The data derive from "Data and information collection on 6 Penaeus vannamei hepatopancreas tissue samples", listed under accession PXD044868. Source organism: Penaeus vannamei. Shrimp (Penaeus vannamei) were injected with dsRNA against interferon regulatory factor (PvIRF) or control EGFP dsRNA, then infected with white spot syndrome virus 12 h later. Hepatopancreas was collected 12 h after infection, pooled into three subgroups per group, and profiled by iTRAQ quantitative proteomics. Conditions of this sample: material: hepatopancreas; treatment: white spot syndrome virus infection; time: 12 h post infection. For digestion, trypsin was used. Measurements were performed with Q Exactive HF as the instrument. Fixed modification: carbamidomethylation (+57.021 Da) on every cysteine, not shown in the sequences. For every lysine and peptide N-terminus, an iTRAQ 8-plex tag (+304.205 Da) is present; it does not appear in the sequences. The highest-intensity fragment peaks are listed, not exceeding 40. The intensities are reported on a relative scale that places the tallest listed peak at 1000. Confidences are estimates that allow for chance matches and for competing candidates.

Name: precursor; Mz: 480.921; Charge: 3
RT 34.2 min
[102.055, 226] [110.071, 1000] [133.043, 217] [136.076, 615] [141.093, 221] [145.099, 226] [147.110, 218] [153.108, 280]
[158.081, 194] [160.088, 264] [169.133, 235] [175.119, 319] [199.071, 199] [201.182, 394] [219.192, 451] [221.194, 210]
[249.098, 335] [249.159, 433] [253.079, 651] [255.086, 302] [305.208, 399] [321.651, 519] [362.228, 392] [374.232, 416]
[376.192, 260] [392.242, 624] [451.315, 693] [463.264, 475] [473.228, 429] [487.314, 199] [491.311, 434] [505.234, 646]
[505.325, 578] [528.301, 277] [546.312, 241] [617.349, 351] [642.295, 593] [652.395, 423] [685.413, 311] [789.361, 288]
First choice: SLFFHENSR (confident)
Molecular formula: C58[13C]7H97N18[15N]O18
Theoretical neutral mass: 1439.7464 Da
Explained intensity: 37%
Cleavages seen: 7 of 8
Source protein: Protein mesh (C7M84_003489, A0A423TMW9)
Position in protein: 815-823
Organism: Penaeus vannamei
Residues whose order the peaks leave open: N7-S8
Labelled peaks: 102.055: immonium E; 110.071: immonium H; 175.119: y1; 321.651: y5²⁺; 376.192: y3; 392.242: b1; 487.314: b2-H2O; 505.234: y4; 505.325: b2; 642.295: y5; 652.395: b3; 789.361: y6